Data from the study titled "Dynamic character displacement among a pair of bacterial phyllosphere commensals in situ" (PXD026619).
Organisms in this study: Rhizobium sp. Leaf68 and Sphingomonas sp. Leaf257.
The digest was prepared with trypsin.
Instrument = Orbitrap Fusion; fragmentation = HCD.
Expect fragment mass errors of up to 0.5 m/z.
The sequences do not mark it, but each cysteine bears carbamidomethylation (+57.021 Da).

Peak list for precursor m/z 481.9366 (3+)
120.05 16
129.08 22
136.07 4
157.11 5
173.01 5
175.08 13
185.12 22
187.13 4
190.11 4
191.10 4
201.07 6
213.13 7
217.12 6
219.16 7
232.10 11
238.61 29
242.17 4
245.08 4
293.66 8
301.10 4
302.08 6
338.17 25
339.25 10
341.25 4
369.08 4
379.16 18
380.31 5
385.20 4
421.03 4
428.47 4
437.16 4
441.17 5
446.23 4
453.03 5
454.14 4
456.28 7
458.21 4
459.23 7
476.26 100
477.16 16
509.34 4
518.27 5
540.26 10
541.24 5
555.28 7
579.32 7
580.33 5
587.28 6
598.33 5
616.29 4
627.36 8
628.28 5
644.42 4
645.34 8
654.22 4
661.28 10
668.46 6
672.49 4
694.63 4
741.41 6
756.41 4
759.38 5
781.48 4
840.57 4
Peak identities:
| m/z | ion |
|---|---|
| 175.08 | y1 +R |
| 232.10 | y2 +G |
| 379.16 | y3 +F |
| 476.26 | y4 +P |
| 238.61 | y4²⁺ |
| 661.28 | y6 +GQ |
| 616.29 | y11²⁺ |
| 213.13 | b2 +VL |
| 341.25 | b3 +K |
| 555.28 | b5 +VD |
| 668.46 | b6 +L |
| 840.57 | b8 +N(deam)G |
| 157.11 | y1-H2O |
| 458.21 | y4-H2O |
| 459.23 | y4-NH3 |
| 587.28 | y5-NH3 |
| 185.12 | a2 |
| 120.05 | imm(F) |
| 380.31 | y3+i |
| 477.16 | y4+i |
Rank 1: VLKVDLN(deam)GQPFGR
Confidence in the match: near certain, 98%
Also possible: n/a
PTMs: deamidation on N7 | Calculated mass: 1442.7882 Da | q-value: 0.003 | Neutral mass: 1442.788 Da